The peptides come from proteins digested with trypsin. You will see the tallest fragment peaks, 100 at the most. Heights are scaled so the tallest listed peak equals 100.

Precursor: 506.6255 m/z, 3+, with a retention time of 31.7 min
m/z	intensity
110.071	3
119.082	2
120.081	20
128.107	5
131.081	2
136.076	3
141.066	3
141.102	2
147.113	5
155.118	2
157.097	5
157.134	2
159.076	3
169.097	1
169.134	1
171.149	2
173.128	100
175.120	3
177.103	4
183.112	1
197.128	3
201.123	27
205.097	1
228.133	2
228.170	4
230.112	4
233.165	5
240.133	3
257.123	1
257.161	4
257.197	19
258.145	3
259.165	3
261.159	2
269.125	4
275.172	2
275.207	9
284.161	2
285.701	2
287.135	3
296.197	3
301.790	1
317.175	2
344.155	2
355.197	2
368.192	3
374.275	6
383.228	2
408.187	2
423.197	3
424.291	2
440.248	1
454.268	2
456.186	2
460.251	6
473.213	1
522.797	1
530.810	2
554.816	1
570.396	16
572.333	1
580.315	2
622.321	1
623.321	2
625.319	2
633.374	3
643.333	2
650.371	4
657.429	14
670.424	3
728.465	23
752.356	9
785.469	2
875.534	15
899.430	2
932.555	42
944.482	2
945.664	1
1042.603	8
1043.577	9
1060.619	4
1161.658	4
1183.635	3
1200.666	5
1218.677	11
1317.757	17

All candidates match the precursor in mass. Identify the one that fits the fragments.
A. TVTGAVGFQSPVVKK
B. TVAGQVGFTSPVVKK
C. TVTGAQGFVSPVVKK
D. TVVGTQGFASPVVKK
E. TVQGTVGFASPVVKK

Option D: TVVGTQGFASPVVKK. How many b and y ions does each candidate match? 9 for A, 8 for B, 8 for C, 16 for D and 12 for E.

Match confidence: 99%
Annotated peaks:
120.081 imm F
131.081 int GT-CO
141.066 int GT-H2O
147.113 y1
157.097 int VG
159.076 int GT
169.134 int PV-CO
173.128 a2
177.103 int GF-CO
183.112 b2-H2O
197.128 int PV
201.123 b2
205.097 int GF
228.170 int VK
230.112 int TQ
240.133 int VGT-H2O
257.197 y2-H2O
258.145 int VGT
269.125 int GTQ-H2O
275.207 y2
284.161 int SPV
285.701 y5²⁺
287.135 int GTQ
296.197 int PVV
344.155 int GTQG
355.197 int ASPV
374.275 y3
383.228 int SPVV
424.291 int PVVK
440.248 b5-H2O
530.810 y10²⁺
570.396 y5
572.333 y11-H2O²⁺
643.333 b7
650.371 y13-H2O²⁺
657.429 y6
728.465 y7
875.534 y8
932.555 y9
1042.603 y10-H2O
1043.577 y10-NH3
1060.619 y10
1161.658 y11
1200.666 y12-H2O
1218.677 y12
1317.757 y13